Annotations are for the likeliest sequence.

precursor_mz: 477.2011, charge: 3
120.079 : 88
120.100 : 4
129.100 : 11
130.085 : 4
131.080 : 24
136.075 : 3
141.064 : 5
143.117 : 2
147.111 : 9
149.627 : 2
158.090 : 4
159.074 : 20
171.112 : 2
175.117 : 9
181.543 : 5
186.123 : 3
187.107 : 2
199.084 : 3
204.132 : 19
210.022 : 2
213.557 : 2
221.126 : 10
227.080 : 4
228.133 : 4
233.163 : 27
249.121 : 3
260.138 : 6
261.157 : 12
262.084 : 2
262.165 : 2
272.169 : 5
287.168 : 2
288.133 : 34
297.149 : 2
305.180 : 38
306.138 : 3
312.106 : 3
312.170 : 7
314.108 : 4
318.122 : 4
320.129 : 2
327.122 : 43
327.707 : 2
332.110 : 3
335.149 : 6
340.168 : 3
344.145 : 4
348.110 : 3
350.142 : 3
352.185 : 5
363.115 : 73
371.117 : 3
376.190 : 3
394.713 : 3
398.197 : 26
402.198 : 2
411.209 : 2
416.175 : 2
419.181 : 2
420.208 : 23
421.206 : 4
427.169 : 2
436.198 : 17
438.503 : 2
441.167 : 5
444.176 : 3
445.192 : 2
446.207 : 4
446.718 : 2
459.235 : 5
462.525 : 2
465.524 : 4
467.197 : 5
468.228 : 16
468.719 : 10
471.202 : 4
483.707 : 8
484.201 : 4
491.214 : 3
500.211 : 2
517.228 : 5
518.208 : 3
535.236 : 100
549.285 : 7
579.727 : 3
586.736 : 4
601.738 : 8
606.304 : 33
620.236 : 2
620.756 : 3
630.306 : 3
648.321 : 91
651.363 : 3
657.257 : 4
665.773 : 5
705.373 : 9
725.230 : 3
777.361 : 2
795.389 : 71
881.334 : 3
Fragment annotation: y1 (175.117), y2 (335.149), y3 (436.198), y4 (549.285), y5 (606.304), y6 (705.373), y10^2 (601.738), y11^2 (665.773), y11^3 (444.176), b2 (228.133), b6 (725.230), y1-NH3 (158.090), y2-NH3 (318.122), y11-NH3^2 (657.257), precursor-H2O^3 (471.202)
Leading candidate: VQC(cam)SPDVGLTC(cam)R + a calcium ion in place of two protons (+37.947 Da) (site open)
P(correct): 40%
Could also be: something else [60%]

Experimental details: This one is from Homo sapiens. For digestion, trypsin was used. Spectra from Orbitrap Eclipse, fragmentation method HCD.